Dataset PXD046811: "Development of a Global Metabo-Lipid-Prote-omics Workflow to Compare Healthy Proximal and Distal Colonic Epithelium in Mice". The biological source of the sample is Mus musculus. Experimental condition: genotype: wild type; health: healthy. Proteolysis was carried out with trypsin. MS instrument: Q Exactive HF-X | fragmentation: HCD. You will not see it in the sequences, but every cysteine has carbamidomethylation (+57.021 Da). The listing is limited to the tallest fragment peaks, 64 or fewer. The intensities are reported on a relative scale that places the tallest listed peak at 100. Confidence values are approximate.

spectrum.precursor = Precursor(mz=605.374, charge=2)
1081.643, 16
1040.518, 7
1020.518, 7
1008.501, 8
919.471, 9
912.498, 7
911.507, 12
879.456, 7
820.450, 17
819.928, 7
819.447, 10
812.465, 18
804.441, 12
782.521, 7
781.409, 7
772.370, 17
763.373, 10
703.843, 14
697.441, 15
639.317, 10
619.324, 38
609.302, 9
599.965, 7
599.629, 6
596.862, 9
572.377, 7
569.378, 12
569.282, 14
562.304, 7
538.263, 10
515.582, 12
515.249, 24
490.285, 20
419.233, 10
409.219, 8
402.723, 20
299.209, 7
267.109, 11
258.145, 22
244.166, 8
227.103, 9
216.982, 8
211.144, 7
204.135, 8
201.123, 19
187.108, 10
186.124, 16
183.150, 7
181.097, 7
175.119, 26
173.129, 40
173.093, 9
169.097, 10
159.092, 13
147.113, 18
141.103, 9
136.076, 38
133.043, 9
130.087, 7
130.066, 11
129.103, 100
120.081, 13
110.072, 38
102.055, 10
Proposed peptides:
  KGLVDQPLALR: highly likely
Molecular formula: C54H96N16O15
Share of listed intensity explained: 14%
Backbone bonds with an ion: 7 of 10
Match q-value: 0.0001
Protein: Epiplakin (Eppk1, Q8R0W0)
Location: 390-400
Residues the ladder does not order: P7-L10
Identified fragments: [(169.097, "b2-NH3"), (175.119, "y1"), (186.124, "b2"), (299.209, "b3"), (569.378, "y5"), (596.862, "parent-NH3^2"), (697.441, "y6"), (812.465, "y7"), (1081.643, "y10")]